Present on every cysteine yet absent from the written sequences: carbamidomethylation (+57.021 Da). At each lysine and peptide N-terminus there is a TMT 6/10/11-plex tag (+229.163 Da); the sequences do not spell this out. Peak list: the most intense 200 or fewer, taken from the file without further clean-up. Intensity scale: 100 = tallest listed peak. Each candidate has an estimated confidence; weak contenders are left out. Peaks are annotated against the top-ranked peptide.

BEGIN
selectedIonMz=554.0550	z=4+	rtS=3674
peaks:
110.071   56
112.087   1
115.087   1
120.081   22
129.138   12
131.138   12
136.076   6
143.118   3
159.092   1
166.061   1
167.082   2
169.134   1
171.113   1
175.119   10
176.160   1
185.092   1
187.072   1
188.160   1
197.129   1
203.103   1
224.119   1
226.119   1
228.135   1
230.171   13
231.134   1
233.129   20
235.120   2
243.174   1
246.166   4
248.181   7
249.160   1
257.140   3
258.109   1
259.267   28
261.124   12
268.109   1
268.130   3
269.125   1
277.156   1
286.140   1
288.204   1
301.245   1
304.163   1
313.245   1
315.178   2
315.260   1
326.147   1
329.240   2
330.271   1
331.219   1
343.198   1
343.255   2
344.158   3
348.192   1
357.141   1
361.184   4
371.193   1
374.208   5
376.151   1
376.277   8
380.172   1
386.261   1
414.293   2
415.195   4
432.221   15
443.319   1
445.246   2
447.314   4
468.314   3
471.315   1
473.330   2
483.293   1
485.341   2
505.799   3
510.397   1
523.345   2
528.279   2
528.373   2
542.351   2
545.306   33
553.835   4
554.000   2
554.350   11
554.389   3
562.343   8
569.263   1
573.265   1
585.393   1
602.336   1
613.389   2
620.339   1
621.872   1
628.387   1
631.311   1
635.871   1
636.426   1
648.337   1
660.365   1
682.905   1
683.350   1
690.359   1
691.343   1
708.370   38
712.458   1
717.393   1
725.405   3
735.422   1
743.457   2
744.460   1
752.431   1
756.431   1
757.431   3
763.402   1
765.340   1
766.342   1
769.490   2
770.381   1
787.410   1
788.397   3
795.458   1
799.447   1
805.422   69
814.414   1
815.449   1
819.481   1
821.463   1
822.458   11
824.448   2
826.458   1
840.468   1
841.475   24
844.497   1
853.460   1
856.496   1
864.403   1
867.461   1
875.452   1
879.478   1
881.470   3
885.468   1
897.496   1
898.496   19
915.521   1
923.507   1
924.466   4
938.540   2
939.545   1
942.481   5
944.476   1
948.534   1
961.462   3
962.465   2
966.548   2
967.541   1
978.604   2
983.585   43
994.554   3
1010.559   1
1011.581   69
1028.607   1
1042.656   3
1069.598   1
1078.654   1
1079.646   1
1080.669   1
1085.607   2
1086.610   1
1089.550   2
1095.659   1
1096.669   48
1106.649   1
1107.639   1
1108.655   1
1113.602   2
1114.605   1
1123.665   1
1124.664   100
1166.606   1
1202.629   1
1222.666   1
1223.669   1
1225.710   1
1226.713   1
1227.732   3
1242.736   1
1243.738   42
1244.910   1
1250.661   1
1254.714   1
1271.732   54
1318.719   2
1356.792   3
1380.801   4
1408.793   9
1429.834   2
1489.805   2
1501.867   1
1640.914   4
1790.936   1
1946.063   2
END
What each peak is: 1124.66 (b9+); 1011.58 (b8+); 805.42 (y7+); 110.07 (imm(H)); 1271.73 (b10+); 1096.67 (a9+); 983.59 (a8+); 1243.74 (a10+); 708.37 (y6+); 545.31 (y5+); 841.48 (b6+); 120.08 (imm(F)); 233.13 (int. PY-CO); 898.50 (b7+); 432.22 (y4+); 230.17 (tag ion); 129.14 (reporter); 261.12 (int. PY); 131.14 (reporter); 175.12 (y1+); 1408.79 (b11+); 136.08 (imm(Y)); 374.21 (int. PYL); 942.48 (y8+); 924.47 (y8-H2O+); 415.20 (y4-NH3+); 1380.80 (a11+); 361.18 (y3+); 344.16 (y3-NH3+); 881.47 (b7-NH3+); 788.40 (y7-NH3+); 994.55 (b8-NH3+); 143.12 (int. GL-CO); 468.31 (b2-NH3+); 528.28 (y5-NH3+); 329.24 (b1+); 485.34 (b2+); 1089.55 (y9+); 235.12 (int. HP); 824.45 (b6-NH3+); 445.25 (int. PYLA); 1107.64 (b9-NH3+); 691.34 (y6-NH3+); 249.16 (int. YL-CO); 787.41 (y7-H2O+); 187.07 (int. GE); 277.16 (int. YL); 301.25 (a1+); 371.19 (int. LAGE); 631.31 (int. PYLAGE); 258.11 (int. AGE); 304.16 (y2+); 171.11 (int. GL); 112.09 (imm(R-NH3)); 286.14 (int. DGL); 357.14 (int. PGSD); 1202.63 (y10+); 243.17 (b2++); 1254.71 (b10-NH3+); 348.19 (int. YLA); 690.36 (y6-H2O+); 1106.65 (b9-H2O+)
Call: VRPGSDGLLFHPYLAGER (confident)
Modifications: only the fixed ones; Error: -2.1 ppm; Share of listed intensity explained: 78%; Protein match: Gluconokinase (gntK, P12011); Taxon: Bacillus subtilis; Neutral mass: 2212.191 Da

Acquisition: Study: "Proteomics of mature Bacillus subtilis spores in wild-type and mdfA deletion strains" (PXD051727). Organism: Bacillus subtilis PY79. Conditions of this sample: strain: PY79; material: mature spores; extract: high pH reversed-phase peptide fraction; fraction: 5. Enzyme: trypsin. Spectrometer: Orbitrap Fusion.